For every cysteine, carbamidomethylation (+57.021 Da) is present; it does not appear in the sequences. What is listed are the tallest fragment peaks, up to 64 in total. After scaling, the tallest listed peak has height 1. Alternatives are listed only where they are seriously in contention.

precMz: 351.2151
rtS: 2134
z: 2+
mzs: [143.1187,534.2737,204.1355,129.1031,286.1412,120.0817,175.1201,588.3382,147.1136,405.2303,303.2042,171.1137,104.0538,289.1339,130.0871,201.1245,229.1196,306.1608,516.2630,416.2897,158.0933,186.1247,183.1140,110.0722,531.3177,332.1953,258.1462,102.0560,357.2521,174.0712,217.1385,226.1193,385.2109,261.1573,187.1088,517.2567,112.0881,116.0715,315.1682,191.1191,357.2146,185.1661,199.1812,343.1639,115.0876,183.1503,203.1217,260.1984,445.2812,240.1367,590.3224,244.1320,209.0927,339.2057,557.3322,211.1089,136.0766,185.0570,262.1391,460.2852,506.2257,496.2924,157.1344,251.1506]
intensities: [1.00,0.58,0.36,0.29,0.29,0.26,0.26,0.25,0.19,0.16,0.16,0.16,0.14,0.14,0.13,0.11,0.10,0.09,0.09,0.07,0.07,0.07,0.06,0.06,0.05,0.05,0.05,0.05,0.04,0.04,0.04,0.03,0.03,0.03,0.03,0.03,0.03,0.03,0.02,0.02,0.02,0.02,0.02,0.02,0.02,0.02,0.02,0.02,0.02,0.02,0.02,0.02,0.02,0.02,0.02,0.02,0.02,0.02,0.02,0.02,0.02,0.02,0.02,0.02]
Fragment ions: 147.1136 is y1 +K | 204.1355 is y2 +G | 303.2042 is y3 +V | 416.2897 is y4 +L | 531.3177 is y5 +D | 588.3382 is y6 +G | 171.1137 is b2 +LG | 286.1412 is b3 +D | 129.1031 is y1-18 | 130.0871 is y1-17 | 186.1247 is y2-18 | 187.1088 is y2-17 | 143.1187 is a2 | 258.1462 is a3 | 201.1245 is int. DL-28 | 229.1196 is int. DL | 385.2109 is int. GDLV
Best match: LGDLVGK
Estimated confidence: 99%
Alternative assignments: nothing close
Formula: C31H56N8O10
Monoisotopic mass: 700.4119 Da
Error: +5.3 ppm
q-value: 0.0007
Protein match: Nucleosome assembly protein 1 (NAP1, Q5AAI8)
Taxon: Candida albicans

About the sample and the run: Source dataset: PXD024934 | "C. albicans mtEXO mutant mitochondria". The sample was sourced from Candida albicans. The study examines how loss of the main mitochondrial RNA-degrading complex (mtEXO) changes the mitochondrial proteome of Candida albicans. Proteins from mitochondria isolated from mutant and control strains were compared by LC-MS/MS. Sample details: material: isolated mitochondria; extract: FASP trypsin digest. Protease for the digest: trypsin. Run on LTQ Orbitrap Elite, fragmented with HCD.